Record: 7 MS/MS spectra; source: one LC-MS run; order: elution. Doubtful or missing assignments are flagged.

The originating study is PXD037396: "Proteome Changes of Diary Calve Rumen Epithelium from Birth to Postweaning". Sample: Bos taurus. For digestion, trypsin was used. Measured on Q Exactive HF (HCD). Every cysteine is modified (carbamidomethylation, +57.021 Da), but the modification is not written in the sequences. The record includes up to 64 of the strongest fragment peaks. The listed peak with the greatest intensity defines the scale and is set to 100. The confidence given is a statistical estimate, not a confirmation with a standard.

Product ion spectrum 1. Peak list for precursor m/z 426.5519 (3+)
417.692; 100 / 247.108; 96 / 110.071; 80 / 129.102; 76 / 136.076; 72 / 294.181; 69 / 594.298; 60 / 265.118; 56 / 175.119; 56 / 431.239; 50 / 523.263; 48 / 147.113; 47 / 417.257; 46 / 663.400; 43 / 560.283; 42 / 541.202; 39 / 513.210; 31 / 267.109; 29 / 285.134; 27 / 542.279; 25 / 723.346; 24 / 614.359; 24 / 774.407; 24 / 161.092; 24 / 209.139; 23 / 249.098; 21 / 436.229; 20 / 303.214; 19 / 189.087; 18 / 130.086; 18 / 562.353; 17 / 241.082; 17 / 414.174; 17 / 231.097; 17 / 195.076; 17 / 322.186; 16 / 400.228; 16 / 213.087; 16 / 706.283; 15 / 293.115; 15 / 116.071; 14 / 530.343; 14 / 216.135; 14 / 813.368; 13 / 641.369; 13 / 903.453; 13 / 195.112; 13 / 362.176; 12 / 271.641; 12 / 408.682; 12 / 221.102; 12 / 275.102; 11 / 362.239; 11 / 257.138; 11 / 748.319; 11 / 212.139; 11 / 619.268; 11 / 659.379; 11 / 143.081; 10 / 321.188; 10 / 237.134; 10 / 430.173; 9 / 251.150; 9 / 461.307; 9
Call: T[Dehydrated]KYEDEINKR
Estimated confidence: good, 85%
Lower-ranked matches: something else (speculative, 15%)
Chemical formula: C55H88N16O19
Monoisotopic mass: 1276.6412 Da
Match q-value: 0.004
Measured neutral mass: 1276.634 Da
Assigned peaks:
136.076 imm Y
175.119 y1
417.257 y3
774.407 y6
303.214 y2
400.228 y3-NH3
530.343 y4
641.369 y5-H2O
903.453 y7
195.112 b2-NH3
748.319 b6
212.139 b2
619.268 b5
659.379 y5
321.188 y5-H2O^2

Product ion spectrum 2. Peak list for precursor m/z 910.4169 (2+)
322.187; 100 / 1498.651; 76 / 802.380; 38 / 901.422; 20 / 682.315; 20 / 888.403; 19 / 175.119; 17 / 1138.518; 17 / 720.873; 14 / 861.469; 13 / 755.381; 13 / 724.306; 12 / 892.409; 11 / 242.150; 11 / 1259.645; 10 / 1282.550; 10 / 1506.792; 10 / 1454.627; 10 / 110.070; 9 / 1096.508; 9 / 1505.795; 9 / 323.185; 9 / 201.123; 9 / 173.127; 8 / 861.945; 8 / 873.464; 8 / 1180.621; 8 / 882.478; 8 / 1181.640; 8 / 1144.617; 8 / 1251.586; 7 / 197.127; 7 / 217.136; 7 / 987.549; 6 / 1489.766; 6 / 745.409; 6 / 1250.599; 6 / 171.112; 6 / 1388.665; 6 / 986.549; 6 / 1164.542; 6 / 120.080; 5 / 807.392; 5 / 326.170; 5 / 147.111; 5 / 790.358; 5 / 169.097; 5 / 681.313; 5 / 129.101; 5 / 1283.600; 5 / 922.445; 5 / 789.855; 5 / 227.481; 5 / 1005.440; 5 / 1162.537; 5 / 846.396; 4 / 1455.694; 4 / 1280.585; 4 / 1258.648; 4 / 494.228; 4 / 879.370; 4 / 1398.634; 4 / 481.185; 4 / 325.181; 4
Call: TDLEKDIVSDTSGDFR, carrying a sodium ion in place of a proton (+21.982 Da) at an undetermined site
Estimated confidence: tentative, 40%
Lower-ranked matches: something else (tentative, 60%)
Measured neutral mass: 1818.819 Da
Assigned peaks:
322.187 y2
1498.651 b14
901.422 parent-H2O^2
682.315 y6
175.119 y1
1138.518 b10
724.306 b6
1096.508 y10
120.080 imm F
494.228 y4
481.185 b4

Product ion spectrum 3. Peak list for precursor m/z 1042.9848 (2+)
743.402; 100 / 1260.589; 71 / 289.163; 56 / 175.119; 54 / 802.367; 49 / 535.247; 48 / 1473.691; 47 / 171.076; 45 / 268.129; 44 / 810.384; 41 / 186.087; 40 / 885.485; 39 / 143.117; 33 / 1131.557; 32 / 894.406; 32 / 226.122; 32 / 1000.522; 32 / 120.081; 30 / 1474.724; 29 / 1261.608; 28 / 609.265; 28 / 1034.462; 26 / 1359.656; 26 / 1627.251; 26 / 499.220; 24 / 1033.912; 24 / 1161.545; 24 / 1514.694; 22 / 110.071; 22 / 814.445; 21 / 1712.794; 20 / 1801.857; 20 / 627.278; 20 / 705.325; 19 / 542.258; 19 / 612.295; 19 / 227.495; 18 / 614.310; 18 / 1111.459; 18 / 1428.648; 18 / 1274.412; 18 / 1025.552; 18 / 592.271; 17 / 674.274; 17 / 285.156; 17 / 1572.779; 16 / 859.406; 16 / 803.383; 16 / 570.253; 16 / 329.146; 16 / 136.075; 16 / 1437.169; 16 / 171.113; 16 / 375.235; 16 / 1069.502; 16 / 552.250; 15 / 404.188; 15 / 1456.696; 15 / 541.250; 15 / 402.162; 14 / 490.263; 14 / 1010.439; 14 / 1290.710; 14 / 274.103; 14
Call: no confident match
Measured neutral mass: 2083.955 Da

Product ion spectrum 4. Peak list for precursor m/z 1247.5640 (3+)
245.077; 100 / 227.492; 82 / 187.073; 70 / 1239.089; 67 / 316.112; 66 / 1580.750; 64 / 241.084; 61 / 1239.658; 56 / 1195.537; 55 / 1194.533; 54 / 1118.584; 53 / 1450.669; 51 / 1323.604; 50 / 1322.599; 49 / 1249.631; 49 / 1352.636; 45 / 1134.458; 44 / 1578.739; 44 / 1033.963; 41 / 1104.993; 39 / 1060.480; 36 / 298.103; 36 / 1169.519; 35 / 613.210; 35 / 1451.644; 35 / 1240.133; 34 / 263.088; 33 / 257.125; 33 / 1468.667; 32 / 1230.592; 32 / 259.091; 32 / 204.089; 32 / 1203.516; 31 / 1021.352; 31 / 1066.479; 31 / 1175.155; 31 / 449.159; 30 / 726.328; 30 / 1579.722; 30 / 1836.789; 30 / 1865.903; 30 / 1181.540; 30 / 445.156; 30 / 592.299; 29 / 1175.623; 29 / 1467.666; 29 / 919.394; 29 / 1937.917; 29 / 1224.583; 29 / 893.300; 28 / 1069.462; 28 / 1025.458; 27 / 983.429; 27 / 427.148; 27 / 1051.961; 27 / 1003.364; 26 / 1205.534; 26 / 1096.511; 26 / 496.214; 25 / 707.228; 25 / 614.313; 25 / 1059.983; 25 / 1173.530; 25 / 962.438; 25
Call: AACEQLHQQQQQ[Deamidated]QQEETAAATLLLQGEEEGEED
Estimated confidence: tentative, 50%
Lower-ranked matches: AACEQLHQQQQ[Deamidated]QQQEETAAATLLLQGEEEGEED (speculative, 10%); AACEQLHQQQQQQQ[Deamidated]EETAAATLLLQGEEEGEED (speculative, 10%); AACEQLHQQQQQQ[Deamidated]QEETAAATLLLQGEEEGEED (speculative, 10%); something else (speculative, 20%)
Too few site-determining ions to place the modification firmly.
Measured neutral mass: 3739.670 Da
Assigned peaks for the first candidate:
245.077 y2-H2O
1195.537 b10 M+1
1194.533 b10
1323.604 b11 M+1
1322.599 b11
1134.458 y10
1033.963 b17^2
1104.993 b19^2
1060.480 b18-H2O^2
1451.644 b12
263.088 y2
1021.352 y9
1066.479 b9
449.159 y4
726.328 b12^2
1579.722 b13
1836.789 b15
445.156 internal GEEE
893.300 y8
1069.462 b18^2
1025.458 b17-NH3^2
983.429 b16^2
1003.364 y9-H2O
707.228 y6

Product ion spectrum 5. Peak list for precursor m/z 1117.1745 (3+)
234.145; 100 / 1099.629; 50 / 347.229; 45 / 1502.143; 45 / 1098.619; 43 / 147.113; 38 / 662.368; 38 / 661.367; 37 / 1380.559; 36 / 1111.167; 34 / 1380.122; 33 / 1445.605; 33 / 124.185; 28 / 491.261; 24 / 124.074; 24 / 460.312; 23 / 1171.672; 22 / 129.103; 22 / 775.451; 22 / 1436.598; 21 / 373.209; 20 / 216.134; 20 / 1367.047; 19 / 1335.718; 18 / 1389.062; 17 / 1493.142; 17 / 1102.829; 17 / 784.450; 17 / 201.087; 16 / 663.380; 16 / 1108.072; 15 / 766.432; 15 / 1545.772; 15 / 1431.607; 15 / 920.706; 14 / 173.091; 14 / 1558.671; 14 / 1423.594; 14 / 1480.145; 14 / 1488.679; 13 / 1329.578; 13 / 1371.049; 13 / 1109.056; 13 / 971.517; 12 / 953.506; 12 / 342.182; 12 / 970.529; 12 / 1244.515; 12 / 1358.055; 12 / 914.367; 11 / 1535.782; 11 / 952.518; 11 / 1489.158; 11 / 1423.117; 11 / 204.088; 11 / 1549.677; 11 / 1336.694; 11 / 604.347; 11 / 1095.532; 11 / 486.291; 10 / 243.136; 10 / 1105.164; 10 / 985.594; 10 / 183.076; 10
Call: EAESCDCLQGFQLTHSLGGGTGSGMGTLLISK plus a potassium ion in place of a proton (+37.956 Da), site not determined
Estimated confidence: tentative, 40%
Lower-ranked matches: something else (tentative, 60%)
Measured neutral mass: 3348.502 Da
Assigned peaks:
234.145 y2
347.229 y3
1502.143 b29^2
147.113 y1
1380.559 b27-NH3^2
1111.167 parent-H2O^3
1445.605 b28^2
460.312 y4
129.103 y1-H2O
1436.598 b28-H2O^2
216.134 y2-H2O
1335.718 y15
1389.062 b27^2
1493.142 b29-H2O^2
201.087 b2
173.091 a2
1558.671 b30^2
1244.515 b24^2
1535.782 y17
1549.677 b30-H2O^2
183.076 b2-H2O

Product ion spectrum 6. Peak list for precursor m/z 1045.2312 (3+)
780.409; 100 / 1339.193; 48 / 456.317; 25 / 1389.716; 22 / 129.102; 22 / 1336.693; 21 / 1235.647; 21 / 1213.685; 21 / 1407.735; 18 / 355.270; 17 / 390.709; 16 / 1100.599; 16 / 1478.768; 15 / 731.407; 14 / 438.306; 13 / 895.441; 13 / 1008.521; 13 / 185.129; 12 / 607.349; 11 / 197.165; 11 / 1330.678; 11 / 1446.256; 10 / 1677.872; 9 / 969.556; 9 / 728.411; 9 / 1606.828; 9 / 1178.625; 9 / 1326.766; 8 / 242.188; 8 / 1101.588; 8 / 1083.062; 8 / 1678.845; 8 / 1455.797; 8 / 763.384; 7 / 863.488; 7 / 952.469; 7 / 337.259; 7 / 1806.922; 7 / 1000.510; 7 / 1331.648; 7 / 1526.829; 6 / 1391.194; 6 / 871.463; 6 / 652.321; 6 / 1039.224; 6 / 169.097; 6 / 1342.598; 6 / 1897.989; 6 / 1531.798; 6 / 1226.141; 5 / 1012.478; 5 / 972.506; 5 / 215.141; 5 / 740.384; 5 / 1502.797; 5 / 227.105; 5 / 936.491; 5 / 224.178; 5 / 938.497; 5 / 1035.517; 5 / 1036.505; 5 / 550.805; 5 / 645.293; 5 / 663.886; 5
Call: KLITPESTVMLLEAQAATGGIIDPHRNEK via the M+1 peak
Estimated confidence: firm, 99%
Chemical formula: C136H230N38O44S
Monoisotopic mass: 3131.6649 Da
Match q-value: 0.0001
Measured neutral mass: 3132.672 Da (M+1 peak)
Assigned peaks:
780.409 y6
1339.193 y25^2
456.317 b4
1389.716 y26^2
129.102 y1-H2O
1336.693 y12
1235.647 y11
1213.685 b11
1407.735 y13
355.270 b3
390.709 y6^2
1100.599 b10
1478.768 y14
438.306 b4-H2O
895.441 y7
1008.521 y8
607.349 b11^2
1330.678 y25-NH3^2
1446.256 y27^2
1677.872 y16
969.556 b9
728.411 b13^2
1606.828 y15
1178.625 y10
1326.766 b12
242.188 b2
1455.797 b13
763.384 y6-NH3
863.488 b16^2
337.259 b3-H2O
1806.922 y17
1526.829 b14
1039.224 parent-NH3^3
1226.141 y23^2
215.141 internal IT
1502.797 y28^2
224.178 b2-H2O
550.805 b10^2
645.293 internal PESTVM
663.886 b12^2

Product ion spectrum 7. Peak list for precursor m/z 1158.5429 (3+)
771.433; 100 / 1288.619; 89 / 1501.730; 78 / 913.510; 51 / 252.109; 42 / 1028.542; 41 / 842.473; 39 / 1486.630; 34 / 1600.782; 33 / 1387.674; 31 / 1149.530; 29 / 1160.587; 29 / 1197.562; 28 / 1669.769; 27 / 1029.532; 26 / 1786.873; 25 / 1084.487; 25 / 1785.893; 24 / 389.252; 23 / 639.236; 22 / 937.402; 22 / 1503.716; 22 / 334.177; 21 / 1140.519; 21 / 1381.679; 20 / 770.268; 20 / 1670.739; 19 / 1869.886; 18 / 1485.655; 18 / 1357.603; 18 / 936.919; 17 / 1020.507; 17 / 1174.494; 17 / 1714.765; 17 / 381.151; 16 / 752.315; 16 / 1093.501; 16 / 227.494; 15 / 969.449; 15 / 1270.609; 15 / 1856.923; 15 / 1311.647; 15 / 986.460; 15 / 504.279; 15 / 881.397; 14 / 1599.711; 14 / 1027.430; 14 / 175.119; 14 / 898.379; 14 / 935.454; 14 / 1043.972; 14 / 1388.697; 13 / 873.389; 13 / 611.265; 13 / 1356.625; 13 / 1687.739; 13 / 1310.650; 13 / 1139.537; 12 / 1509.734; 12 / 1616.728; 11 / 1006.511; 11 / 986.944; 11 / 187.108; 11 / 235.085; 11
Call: NHEEEMKEFSNQLAGQ[Deamidated]VNVEMDAAPAVDLTR
Estimated confidence: tentative, 50%
Lower-ranked matches: NHEEEMKEFSNQLAGQVNVEMDAAPAVDLTR via the M+1 peak (tentative, 40%); NHEEEMKEFSN[Deamidated]QLAGQVNVEMDAAPAVDLTR (speculative, 5%)
Measured neutral mass: 3472.607 Da
Assigned peaks for the first candidate:
771.433 y7
1288.619 y12
1501.730 y14
913.510 y9
252.109 b2
1028.542 y10
842.473 y8
1600.782 y15
1387.674 y13
1786.873 y17
1084.487 b19-H2O^2
389.252 y3
639.236 b5
937.402 b16^2
770.268 b6
1670.739 b14-NH3
1485.655 b27^2
1174.494 b9
381.151 b3
752.315 b12^2
1093.501 b19^2
1270.609 y12-H2O
504.279 y4
1599.711 b29^2
1027.430 b8
175.119 y1
898.379 b7
1043.972 b18^2
1687.739 b14
1616.728 b13
986.944 b17^2
235.085 b2-NH3